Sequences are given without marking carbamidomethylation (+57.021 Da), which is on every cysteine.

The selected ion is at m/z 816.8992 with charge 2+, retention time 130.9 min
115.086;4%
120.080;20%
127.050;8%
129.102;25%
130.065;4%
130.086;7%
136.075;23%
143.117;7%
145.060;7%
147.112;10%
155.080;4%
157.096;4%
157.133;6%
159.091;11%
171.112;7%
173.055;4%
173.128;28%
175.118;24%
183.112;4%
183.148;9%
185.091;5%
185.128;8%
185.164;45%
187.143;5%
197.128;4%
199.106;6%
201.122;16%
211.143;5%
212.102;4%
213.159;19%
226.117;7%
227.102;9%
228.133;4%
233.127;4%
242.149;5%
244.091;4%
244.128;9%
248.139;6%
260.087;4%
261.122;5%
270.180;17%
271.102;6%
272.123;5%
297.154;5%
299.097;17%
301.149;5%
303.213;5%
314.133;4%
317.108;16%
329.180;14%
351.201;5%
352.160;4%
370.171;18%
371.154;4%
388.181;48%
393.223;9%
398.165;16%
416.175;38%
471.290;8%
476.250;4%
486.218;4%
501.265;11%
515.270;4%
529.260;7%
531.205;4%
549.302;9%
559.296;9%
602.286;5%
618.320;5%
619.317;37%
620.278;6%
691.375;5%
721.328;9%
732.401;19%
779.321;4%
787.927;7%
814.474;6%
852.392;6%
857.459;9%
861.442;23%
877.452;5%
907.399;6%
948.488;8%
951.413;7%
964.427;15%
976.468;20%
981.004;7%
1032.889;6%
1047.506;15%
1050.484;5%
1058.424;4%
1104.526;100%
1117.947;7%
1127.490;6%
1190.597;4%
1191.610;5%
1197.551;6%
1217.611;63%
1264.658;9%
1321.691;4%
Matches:
#1 DGSGVIGADELPEAFR, 99%
Modifications: none
Chemical formula: C70H109N19O26
Calculated monoisotopic mass: 1631.7791 Da
Explained intensity: 49%
Cleavages seen: 12 of 15
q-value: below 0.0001
From protein: Calpain small 1a (capns1a, U5YQT2)
Position in protein: 132-147
Peak labels: 1104.53: y10, 1217.61: y11, 388.18: a5, 416.18: b5, 619.32: y5, 175.12: y1, 861.44: y7, 120.08: imm. F, 976.47: y8, 732.40: y6, 270.18: internal GVI, 299.10: b4-H2O, 398.17: b5-H2O, 317.11: b4, 1047.51: y9, 501.27: a6, 393.22: y3, 244.13: internal SGV, 529.26: b6, 145.06: a2, 226.12: internal SGV-H2O, 242.15: internal IGA, 602.29: y5-NH3, 301.15: internal GSGV, 244.09: internal GAD, 260.09: b3, 173.06: b2

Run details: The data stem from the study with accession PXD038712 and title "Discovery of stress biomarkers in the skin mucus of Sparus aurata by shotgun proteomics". Organism: Sparus aurata. Sample details: material: skin mucus; treatment: hypoxia. The protease here was trypsin. Instrument used: Q Exactive.